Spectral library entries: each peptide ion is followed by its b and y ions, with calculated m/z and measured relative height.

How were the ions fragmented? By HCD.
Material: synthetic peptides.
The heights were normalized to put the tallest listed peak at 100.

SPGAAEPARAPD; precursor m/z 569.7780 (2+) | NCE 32
185.092 15 b2
231.098 8 y2
242.114 27 b3
302.135 2 y3
313.151 19 b4
313.666 3 y6++
384.188 11 b5
454.733 2 b10++
458.236 3 y4
513.230 9 b6
526.262 27 y11++
529.273 3 y5
626.326 100 y6
755.368 32 y7
826.405 62 y8
837.421 2 b9
897.442 19 y9
908.458 3 b10
954.464 55 y10

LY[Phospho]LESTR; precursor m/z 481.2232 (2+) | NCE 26
175.119 4 y1
276.167 4 y2
357.121 63 b2
363.199 24 y3
470.205 13 b3
492.241 31 y4
599.248 5 b4
605.325 100 y5
848.355 55 y6

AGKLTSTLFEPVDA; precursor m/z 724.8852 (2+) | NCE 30
205.082 23 y2
257.161 4 b3
304.150 6 y3
370.245 8 b4
401.203 100 y4
471.293 14 b5
524.787 5 b10++
530.246 10 y5
558.325 7 b6
573.314 7 b11++
659.372 8 b7
772.456 19 b8
919.525 15 b9
1048.567 40 b10
1244.688 7 b12

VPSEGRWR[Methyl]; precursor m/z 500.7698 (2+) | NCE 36
189.135 36 y1
197.128 2 b2
294.672 24 y4++
375.214 2 y2
402.709 5 y6++
451.236 100 y7++
588.336 2 y4
626.326 2 b6
717.379 2 y5
804.411 10 y6
901.464 6 y7

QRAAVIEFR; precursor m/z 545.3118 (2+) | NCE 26
175.119 24 y1
285.167 4 b2
322.187 100 y2
451.230 3 y3
526.310 4 b5
564.314 6 y4
639.394 6 b6
734.420 3 y6
768.436 95 b7
805.457 12 y7
915.505 10 b8

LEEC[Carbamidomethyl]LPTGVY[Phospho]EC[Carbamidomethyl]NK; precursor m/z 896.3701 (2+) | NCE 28
147.113 2 y1
243.134 14 b2
372.177 8 b3
532.207 16 b4
574.228 9 y9++
645.291 7 b5
793.259 12 y5
949.349 10 y7
1050.396 3 y8
1147.449 100 y9
1242.511 2 b10
1260.533 8 y10

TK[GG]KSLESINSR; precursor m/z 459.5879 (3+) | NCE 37
175.119 22 y1
262.151 14 y2
336.706 5 b5++
376.194 90 y3
472.288 4 b3
489.278 31 y4
517.285 2 y9++
576.310 100 y5
672.404 5 b5
705.353 38 y6
801.446 3 b6
818.437 8 y7
905.469 13 y8
1033.564 3 y9

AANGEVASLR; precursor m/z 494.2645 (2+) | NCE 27
143.081 40 b2
175.119 6 y1
257.124 12 b3
288.203 5 y2
314.146 9 b4
375.235 26 y3
423.227 17 y8++
443.188 8 b5
446.272 89 y4
458.746 5 y9++
542.257 3 b6
545.341 100 y5
674.383 31 y6
731.405 73 y7
845.448 66 y8
916.485 3 y9

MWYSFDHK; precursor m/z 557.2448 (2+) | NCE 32
147.113 17 y1
284.172 43 y2
318.127 52 b2
399.199 9 y3
491.725 9 y7++
546.267 9 y4
633.299 39 y5
796.362 100 y6
982.442 30 y7

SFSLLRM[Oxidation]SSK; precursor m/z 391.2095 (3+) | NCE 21
235.108 7 b2
369.202 3 y6++
425.744 4 y7++
469.260 100 y8++
542.795 13 y9++

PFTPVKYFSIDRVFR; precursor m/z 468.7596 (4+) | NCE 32
175.119 7 y1
245.128 1 b2
289.182 14 y4++
322.187 1 y2
346.176 4 b3
346.696 2 y5++
347.194 1 y8+++
403.238 6 y6++
421.256 2 y3
446.754 42 y7++
520.288 74 y8++
542.297 2 b5
577.357 1 y4
601.819 100 y9++
670.392 22 b6
833.456 5 b7

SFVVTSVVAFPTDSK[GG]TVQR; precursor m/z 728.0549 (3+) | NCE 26
175.119 4 y1
235.108 79 b2
303.178 4 y2
334.176 60 b3
402.246 2 y3
433.245 13 b4
503.294 6 y4
524.773 2 y8++
534.292 7 b5
573.299 60 y9++
621.324 3 b6
646.833 41 y10++
682.352 14 y11++
720.393 2 b7
731.886 31 y12++
745.432 3 y5
781.420 12 y13++
819.461 2 b8
824.936 21 y14++
832.464 8 y6
875.460 46 y15++
890.498 2 b9
924.994 33 y16++
947.490 5 y7
974.529 18 y17++
1048.538 6 y8
1145.591 100 y9
1292.659 26 y10
1363.696 20 y11
1462.765 6 y12

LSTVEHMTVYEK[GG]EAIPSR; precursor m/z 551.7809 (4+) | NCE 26
175.119 5 y1
180.106 4 y3++
201.123 25 b2
262.151 3 y2
359.204 100 y3
457.756 14 y7++
472.288 24 y4
513.261 4 y12+++
522.278 5 y8++
543.325 40 y5
578.279 2 b14+++
601.961 5 y14+++
603.809 12 y9++
634.984 7 y15+++
653.344 4 y10++
668.667 51 y16+++
672.367 35 y6
697.677 60 y17+++
703.867 4 y11++
769.388 4 y12++
798.381 8 b7
837.917 4 y13++
866.914 9 b14++
902.438 4 y14++
914.505 6 y7
998.498 4 b9
1043.548 2 y8
1161.561 2 b10
1290.604 2 b11

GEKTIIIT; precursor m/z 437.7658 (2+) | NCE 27
120.066 66 y1
187.071 2 b2
233.150 24 y2
315.166 4 b3
321.695 2 b6++
416.214 5 b4
529.298 31 b5
642.382 100 b6
688.460 3 y6
755.466 20 b7